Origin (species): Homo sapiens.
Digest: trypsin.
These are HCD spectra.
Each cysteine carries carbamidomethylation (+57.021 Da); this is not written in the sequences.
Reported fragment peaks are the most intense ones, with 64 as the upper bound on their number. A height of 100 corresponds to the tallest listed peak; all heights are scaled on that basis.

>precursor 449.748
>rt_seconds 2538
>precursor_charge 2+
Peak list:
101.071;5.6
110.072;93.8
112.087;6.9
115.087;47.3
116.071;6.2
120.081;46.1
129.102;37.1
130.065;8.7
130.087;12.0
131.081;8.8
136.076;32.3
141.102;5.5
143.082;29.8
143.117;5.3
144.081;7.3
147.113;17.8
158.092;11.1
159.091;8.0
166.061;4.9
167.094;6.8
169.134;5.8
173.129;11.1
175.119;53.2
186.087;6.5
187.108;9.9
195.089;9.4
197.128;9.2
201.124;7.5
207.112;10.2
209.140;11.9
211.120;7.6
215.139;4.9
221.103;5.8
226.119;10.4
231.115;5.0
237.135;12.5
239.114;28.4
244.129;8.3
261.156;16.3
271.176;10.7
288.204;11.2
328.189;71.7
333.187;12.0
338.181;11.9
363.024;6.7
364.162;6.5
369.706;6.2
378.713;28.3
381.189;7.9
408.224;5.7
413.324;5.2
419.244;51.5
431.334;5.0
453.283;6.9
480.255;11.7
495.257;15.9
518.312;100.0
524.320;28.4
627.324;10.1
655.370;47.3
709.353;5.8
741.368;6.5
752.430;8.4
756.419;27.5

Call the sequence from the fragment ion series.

The neutral mass calculated from the precursor m/z 449.748 and charge 2+ is 897.481 Da.

From the C-terminus, the y series, with water plus one proton (19.018) as its origin:
y1 175.119: +156.101 = R
y2 288.204: +113.085 = L/I
y3 419.244: +131.040 = M
y4 518.312: +99.068 = V
y5 655.370: +137.058 = H
y6 756.419: +101.049 = T
What remains between the final y ion and the whole peptide (MH+)? 142.07 = tentatively A + A

b series read N-terminus first; origin at a proton (1.007):
b? 143.082: +142.075 = tentatively A + A
b? 244.129: +101.047 = T
b? 381.189: +137.060 = H
b? 480.255: +99.066 = V
Last b ion to whole peptide (MH+, less water): 400.22 = a stretch of undetermined residues

Result: <142.075>THVMLR, incomplete where a mass is shown. L stands for leucine or isoleucine, which have the same mass.

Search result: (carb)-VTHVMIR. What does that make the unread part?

- (carb)-V: calculated 142.074, observed 142.075
The peptide's calculated mass is 897.485 Da.

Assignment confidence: 99%
Peak annotations: immonium H 110.07, immonium R-NH3 112.09, a1 115.09, b1 143.08, y1-NH3 158.09, y1 175.12, internal HV-CO 209.14, internal TH-CO 211.12, internal TH-H2O 221.10, b2-H2O 226.12, internal VM 231.12, internal HV 237.14, internal TH 239.11, b2 244.13, y2-NH3 271.18, y2 288.20, y5 2+ 328.19, internal THV 338.18, y6-H2O 2+ 369.71, y6 2+ 378.71, b3 381.19, y3 419.24, b4 480.26, y4 518.31, y5 655.37, y6 756.42